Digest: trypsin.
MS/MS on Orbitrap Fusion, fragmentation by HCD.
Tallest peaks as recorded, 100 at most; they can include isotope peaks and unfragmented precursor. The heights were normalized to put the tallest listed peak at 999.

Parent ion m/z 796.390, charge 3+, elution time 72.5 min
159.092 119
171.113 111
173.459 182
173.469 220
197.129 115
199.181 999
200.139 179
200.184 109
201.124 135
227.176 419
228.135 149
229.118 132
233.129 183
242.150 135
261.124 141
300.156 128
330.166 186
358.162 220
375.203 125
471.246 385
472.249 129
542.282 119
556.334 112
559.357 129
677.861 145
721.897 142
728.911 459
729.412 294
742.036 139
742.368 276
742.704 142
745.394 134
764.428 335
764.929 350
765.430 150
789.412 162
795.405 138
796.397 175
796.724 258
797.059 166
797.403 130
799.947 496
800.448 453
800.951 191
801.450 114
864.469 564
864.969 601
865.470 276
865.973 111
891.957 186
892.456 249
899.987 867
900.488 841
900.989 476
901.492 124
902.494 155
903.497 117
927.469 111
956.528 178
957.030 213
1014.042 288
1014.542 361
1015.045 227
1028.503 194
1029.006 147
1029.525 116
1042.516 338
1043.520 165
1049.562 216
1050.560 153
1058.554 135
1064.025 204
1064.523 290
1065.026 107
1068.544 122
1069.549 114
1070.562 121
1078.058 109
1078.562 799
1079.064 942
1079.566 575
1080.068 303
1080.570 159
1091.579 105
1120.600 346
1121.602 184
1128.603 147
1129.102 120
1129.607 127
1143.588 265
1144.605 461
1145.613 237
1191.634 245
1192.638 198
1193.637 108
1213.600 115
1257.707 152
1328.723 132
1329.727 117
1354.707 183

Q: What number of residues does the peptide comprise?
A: 22 residues.

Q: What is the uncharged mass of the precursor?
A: Result 2386.148 Da; calc: (m/z − 1.00728) × 3.

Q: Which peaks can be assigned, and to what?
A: 559.36 [y5], 789.41 [y7 +DD], 902.49 [y8 +L], 1049.56 [y9 +F], 1120.60 [y10 +A], 1191.63 [y11 +A], 891.96 [y16++], 927.47 [y17++ +A], 1028.50 [y19++ +SD], 1064.03 [y20++ +A], 742.04 [y21+++ +P], 261.12 [b2 +YP], 233.13 [a2], 742.37 [y21+++ iso1], 742.70 [y21+++ iso2], 892.46 [y16++ iso1], 903.50 [y8 iso1], 1029.01 [y19++ iso1], 1050.56 [y9 iso1], 1064.52 [y20++ iso1], 1065.03 [y20++ iso2], 1121.60 [y10 iso1], 1192.64 [y11 iso1], 1193.64 [y11 iso2]

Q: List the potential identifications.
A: YPASDAPEDIHAAFLDDALSIR, 99%